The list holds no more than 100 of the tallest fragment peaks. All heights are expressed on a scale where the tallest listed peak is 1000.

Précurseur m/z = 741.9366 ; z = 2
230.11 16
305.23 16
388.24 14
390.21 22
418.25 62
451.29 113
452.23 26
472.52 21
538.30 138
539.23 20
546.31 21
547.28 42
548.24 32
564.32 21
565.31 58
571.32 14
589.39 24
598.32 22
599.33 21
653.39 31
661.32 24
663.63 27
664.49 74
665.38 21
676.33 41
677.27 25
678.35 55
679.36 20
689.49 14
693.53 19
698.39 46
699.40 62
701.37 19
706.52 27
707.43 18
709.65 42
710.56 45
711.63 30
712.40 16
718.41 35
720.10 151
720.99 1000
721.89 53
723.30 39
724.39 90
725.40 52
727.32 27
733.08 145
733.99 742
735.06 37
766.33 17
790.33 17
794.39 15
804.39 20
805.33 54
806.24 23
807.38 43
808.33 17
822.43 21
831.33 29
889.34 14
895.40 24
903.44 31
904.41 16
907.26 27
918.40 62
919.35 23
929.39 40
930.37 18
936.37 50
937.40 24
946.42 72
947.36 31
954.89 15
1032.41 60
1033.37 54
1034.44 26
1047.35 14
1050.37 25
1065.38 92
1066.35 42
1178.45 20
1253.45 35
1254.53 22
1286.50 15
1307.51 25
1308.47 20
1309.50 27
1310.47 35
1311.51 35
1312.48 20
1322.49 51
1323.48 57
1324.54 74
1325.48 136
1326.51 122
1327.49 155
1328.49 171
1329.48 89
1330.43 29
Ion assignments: 451.29 y1 +K[TMTpro], 565.31 y2 +N, 678.35 y3 +L, 807.38 y4 +E, 936.37 y5 +E, 1065.38 y6 +E, 418.25 b1 +[TMTpro]-I, 676.33 b3 +EE, 805.33 b4 +E, 1032.41 b6 +LN, 661.32 y3-NH3, 390.21 a1, 733.08 precursor-H2O++, 452.23 y1 M+1, 679.36 y3 M+1, 806.24 b4 M+1, 808.33 y4 M+1, 937.40 y5 M+1, 1066.35 y6 M+1
Possible peptides:
1. [TMTpro]-IEEELNK[TMTpro] (0.45)
2. [TMTpro]-LEEEINK[TMTpro] (0.45)

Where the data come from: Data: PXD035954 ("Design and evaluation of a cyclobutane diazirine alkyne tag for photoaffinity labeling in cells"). Source organism: Homo sapiens. This study develops PALBOX, a cyclobutane diazirine alkyne photoaffinity tag with reduced pH-dependent labeling, and tests it on small molecule probes in human cells. Mass spectrometry was used to identify labeled proteins and to map probe binding sites, for example on cereblon. Proteins were subjected to digestion with trypsin. Peptides were fragmented with CID and the spectra were recorded on Orbitrap Fusion Lumos. Fragments were measured at unit resolution, so match them within 0.5 m/z.